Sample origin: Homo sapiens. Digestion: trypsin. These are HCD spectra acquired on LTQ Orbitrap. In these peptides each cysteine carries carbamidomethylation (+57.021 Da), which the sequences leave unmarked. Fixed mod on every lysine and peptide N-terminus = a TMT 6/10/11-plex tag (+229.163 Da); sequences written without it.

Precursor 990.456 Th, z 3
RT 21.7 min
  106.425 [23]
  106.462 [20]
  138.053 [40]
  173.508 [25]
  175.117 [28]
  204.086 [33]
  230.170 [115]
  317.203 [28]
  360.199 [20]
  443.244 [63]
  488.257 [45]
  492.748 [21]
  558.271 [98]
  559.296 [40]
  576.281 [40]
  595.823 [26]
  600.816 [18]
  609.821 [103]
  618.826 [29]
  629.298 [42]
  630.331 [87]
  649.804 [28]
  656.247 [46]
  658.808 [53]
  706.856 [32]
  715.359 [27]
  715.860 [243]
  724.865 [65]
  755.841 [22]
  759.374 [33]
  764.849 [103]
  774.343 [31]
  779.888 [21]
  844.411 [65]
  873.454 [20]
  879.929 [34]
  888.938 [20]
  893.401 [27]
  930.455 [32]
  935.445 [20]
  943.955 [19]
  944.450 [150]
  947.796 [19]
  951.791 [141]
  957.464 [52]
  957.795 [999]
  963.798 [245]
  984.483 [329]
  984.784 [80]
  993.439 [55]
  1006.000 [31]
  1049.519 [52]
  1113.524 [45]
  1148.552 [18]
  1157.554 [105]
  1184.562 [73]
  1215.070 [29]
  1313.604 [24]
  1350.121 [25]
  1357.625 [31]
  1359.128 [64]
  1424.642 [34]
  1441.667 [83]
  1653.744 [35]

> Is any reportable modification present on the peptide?
Yes: phosphorylation on S3.

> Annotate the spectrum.
mz,ion
175.117,y1
360.199,y3
488.257,y5
559.296,y6
630.331,y7
759.374,y8
984.483,y10
492.748,y10^2
1113.524,y11
1184.562,y12
1313.604,y13
1441.667,y14
1653.744,y16
1006.000,y17^2
1049.519,y18^2
1157.554,y20^2
1215.070,y21^2
317.203,b1
656.247,b4
658.808,b8^2
764.849,b10^2
893.401,b12^2
993.439,b14^2
1424.642,y14-NH3
1148.552,y20-H2O^2
443.244,b3-H3PO4
558.271,b4-H3PO4
774.343,b6-H3PO4
609.821,b8-H3PO4^2
649.804,b8-H2O^2
715.860,b10-H3PO4^2
755.841,b10-H2O^2
779.888,b11-H3PO4^2
844.411,b12-H3PO4^2
879.929,b13-H3PO4^2
944.450,b14-H3PO4^2
957.795,precursor-H3PO4^3
984.784,precursor-NH3^3
230.170,cleaved tag

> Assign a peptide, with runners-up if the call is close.
SGS(+79.97)DSESKPDQEAEPQEAAGAQGR (0.85); S(+79.97)GSDSESKPDQEAEPQEAAGAQGR (0.05)
The doubt is over which residue is modified.

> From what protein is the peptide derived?
Band 4.1-like protein 3 (EPB41L3, Q9Y2J2), residues 5 to 28.